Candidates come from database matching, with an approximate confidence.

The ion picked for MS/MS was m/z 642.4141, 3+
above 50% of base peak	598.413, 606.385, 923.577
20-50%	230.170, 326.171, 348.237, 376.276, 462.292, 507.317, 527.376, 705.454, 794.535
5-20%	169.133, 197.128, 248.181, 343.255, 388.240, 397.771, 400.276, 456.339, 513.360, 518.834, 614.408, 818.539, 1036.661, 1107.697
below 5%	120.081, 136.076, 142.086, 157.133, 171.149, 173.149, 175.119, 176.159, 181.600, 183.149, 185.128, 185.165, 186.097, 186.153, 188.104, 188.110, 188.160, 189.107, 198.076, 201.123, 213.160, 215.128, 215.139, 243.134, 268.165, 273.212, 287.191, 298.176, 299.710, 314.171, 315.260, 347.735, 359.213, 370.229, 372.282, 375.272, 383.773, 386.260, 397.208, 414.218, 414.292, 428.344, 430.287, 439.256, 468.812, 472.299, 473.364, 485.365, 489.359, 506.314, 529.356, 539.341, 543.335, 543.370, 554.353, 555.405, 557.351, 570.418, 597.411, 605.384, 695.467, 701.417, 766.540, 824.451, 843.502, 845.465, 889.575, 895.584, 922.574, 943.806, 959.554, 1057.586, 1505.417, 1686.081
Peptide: (tmt)-ILAAPVELALVVMK(tmt)
P(correct): 99%
Mods: a TMT 6/10/11-plex tag on the N-terminus and a TMT 6/10/11-plex tag on K14
Calculated monoisotopic mass: 1924.2201 Da
Bond coverage: 13 of 13
Measured neutral mass: 1924.220 Da
Order taken from the database: none
Ion assignments:
157.133  internal-LA-CO
169.133  internal-PV-CO
185.128  internal-LA
185.165  internal-LV-CO
197.128  internal-PV
213.160  internal-LV
215.139  internal-EL-CO
230.170  tag ion
243.134  internal-EL
268.165  internal-APV
314.171  internal-ELA
315.260  a1
326.171  internal-PVE
343.255  b1
376.276  y1
397.208  internal-APVE
428.344  a2
439.256  internal-PVEL
456.339  b2
507.317  y2
527.376  b3
557.351  y8-H2O++
570.418  a4
598.413  b4
606.385  y3
695.467  b5
705.454  y4
766.540  a6
794.535  b6
818.539  y5
889.575  y6
895.584  a7
923.577  b7
1036.661  b8
1107.697  b9

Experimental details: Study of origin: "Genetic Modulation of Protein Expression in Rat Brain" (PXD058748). Biological source: Rattus norvegicus. Sample details: material: whole brain. Proteins were digested with trypsin. Mass spectrometer Orbitrap Fusion, fragmentation HCD.